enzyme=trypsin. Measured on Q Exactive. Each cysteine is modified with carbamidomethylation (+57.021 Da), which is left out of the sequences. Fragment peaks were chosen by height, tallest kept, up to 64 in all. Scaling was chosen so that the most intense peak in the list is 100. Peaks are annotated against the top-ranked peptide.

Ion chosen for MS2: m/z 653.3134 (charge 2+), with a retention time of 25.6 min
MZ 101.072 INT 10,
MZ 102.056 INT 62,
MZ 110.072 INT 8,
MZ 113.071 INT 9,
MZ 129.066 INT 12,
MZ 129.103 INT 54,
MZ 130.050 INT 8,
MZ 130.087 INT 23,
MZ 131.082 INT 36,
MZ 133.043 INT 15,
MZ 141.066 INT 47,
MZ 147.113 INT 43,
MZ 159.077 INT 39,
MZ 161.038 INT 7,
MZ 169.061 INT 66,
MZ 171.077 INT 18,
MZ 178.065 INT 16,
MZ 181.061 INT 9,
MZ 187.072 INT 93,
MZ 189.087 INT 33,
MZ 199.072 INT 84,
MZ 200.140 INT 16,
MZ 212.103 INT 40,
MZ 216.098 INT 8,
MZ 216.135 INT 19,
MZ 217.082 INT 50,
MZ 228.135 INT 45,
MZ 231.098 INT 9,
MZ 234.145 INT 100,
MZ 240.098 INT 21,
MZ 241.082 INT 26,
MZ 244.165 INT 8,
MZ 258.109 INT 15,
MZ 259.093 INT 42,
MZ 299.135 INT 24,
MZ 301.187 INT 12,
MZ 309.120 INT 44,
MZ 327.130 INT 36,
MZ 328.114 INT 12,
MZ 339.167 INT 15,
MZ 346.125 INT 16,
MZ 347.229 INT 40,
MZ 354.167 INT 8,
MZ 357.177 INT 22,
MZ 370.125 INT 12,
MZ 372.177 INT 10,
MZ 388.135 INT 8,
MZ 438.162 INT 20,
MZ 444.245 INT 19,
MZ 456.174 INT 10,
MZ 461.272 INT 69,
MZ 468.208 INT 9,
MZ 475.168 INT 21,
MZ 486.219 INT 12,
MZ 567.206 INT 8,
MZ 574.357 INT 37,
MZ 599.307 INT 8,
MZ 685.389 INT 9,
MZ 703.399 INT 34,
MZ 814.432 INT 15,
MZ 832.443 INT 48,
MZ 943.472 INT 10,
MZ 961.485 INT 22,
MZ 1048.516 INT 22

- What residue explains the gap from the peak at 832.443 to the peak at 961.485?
  The difference is 129.042, which corresponds to glutamate (E), residue mass 129.043.

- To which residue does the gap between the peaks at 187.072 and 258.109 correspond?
  A gap of 71.037 fits alanine (A), residue mass 71.037.

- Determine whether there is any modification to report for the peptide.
  No.

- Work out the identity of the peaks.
  y1 +K: 147.113
y2 +S: 234.145
y3 +L: 347.229
y4 +N: 461.272
y5 +I: 574.357
y6 +E: 703.399
y7 +E: 832.443
y8 +E: 961.485
y9 +S: 1048.516
b2 +EG: 187.072
b3 +A: 258.109
y1-18: 129.103
y1-17: 130.087
y2-18: 216.135
y4-17: 444.245
y6-18: 685.389
y7-18: 814.432
y8-18: 943.472
b2-18: 169.061
b3-18: 240.098
b4-18: 327.130
b5-18: 456.174
a1: 102.056
a2: 159.077
internal GA-28: 101.072
internal GA: 129.066
internal SE-28: 189.087
internal SE-18: 199.072
internal IN-28: 200.140
internal GAS: 216.098
internal SE: 217.082
internal IN: 228.135
internal EE-28: 231.098
internal EE-18: 241.082
internal EE: 259.093
internal SEE-18: 328.114
internal EIN-18: 339.167
internal SEE: 346.125
internal EEI-18: 354.167
internal EIN: 357.177
internal EEE-18: 370.125
internal EEI: 372.177
internal EEE: 388.135
internal SEEE: 475.168
internal EEIN: 486.219

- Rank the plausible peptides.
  {"EGASEEEINLSK": "near certain"}

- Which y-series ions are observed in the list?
  y1, y2, y3, y4, y5, y6, y7, y8 and y9.